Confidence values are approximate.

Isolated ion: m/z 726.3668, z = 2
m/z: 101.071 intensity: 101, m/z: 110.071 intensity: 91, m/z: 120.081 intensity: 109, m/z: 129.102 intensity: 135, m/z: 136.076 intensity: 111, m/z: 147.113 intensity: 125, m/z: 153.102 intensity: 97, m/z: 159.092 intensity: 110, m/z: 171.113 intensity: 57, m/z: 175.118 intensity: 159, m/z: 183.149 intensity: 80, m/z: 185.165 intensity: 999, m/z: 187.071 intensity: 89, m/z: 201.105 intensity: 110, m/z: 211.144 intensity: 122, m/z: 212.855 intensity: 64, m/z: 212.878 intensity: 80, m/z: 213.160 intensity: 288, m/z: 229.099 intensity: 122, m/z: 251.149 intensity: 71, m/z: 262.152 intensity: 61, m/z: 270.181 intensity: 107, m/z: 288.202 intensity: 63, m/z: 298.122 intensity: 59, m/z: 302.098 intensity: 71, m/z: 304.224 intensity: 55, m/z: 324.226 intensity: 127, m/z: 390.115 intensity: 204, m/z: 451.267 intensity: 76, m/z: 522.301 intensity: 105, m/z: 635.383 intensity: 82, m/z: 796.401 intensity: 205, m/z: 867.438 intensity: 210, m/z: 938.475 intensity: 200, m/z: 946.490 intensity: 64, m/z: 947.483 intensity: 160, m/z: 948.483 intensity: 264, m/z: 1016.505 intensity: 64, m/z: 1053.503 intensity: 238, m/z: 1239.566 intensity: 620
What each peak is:
175.118 y1+ +R
288.202 y2+ +I
451.267 y3+ +Y
522.301 y4+ +A
635.383 y5+ +I
796.401 y6+ +C(cm)
867.438 y7+ +A
938.475 y8+ +A
1053.503 y9+ +D
1239.566 y11+ +GE
213.160 b2+ +VI
270.181 b3+ +G
185.165 a2+
171.113 internal IG
187.071 internal GE
302.098 internal GED
136.076 immonium Y
Best match: VIGEDAAC(cm)IAYIR (0.99)
Modifications: carboxymethylation on C8 | Explained intensity: 60% | Backbone bonds with an ion: 11 of 12 | Neutral mass: 1450.719 Da

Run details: Species in the dataset: Callithrix jacchus and Mus musculus. Recorded for this sample: health: normal; time: adult; extract: postsynaptic density fraction. The peptides come from proteins digested with trypsin. Which instrument and fragmentation? Q Exactive HF-X and HCD.